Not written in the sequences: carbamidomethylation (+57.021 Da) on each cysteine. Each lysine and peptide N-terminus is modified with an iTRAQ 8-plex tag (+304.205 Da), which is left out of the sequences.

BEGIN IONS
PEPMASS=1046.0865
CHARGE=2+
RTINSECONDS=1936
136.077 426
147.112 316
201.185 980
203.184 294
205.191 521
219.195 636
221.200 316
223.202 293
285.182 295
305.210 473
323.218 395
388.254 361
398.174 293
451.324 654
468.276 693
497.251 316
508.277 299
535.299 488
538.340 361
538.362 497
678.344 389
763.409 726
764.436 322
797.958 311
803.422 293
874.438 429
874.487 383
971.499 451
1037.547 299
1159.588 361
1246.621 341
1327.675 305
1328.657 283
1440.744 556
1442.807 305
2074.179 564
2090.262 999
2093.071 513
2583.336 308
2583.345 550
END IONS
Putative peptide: TELDAHLENLLSK
Posterior probability: 99%
Modified residues: only the fixed ones
Calculated monoisotopic mass: 2090.1833 Da
Share of listed intensity explained: 23%
Cleavages seen: 7 of 12
Precursor neutral mass: 2090.158 Da
Fragment annotation: 305.21 = tag ion; 451.32 = y1; 535.30 = b2; 538.34 = y2; 763.41 = b4; 971.50 = b6; 1327.68 = b9; 1440.74 = b10

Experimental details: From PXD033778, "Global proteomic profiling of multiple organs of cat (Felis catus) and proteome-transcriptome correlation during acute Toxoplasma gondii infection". The biological material was derived from Felis catus. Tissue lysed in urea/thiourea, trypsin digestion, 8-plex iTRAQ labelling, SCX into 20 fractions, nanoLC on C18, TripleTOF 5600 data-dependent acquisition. The sample: time: 7 days post-infection. Digestion enzyme: trypsin. Acquired on TripleTOF 5600.